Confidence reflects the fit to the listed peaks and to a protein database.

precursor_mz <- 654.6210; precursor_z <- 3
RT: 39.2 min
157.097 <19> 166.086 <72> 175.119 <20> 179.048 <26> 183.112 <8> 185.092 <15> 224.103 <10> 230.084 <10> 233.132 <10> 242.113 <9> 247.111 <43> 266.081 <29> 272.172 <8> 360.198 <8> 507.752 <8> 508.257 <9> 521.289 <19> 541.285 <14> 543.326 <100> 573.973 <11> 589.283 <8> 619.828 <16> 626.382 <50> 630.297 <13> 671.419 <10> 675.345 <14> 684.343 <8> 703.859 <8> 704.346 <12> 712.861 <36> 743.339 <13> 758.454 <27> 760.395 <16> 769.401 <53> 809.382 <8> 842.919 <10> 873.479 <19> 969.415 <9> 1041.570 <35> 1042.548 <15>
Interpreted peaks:
* 175.119 = y1
* 183.112 = b2-CH4SO
* 247.111 = b2
* 360.198 = b3
* 543.326 = y5
* 671.419 = y6
* 743.339 = b7-H3PO4
* 809.382 = y15-H3PO4(2+)
Call: VM[Oxidation]LGET[Phospho]NPADS[Phospho]KPGTIR
How sure: good, 90%
Calculated monoisotopic mass: 1960.8367 Da
Bond coverage: 5 of 16
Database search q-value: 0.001

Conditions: The sample is from Mus musculus. Conditions of this sample: strain: C57; material: sensorimotor cortex homogenate; treatment: alpha-synuclein preformed fibrils; time: 3 months post-injection; extract: phosphopeptide enrichment (PolyMAC). Digestion: trypsin. Recorded with HCD fragmentation (instrument: Orbitrap Fusion Lumos).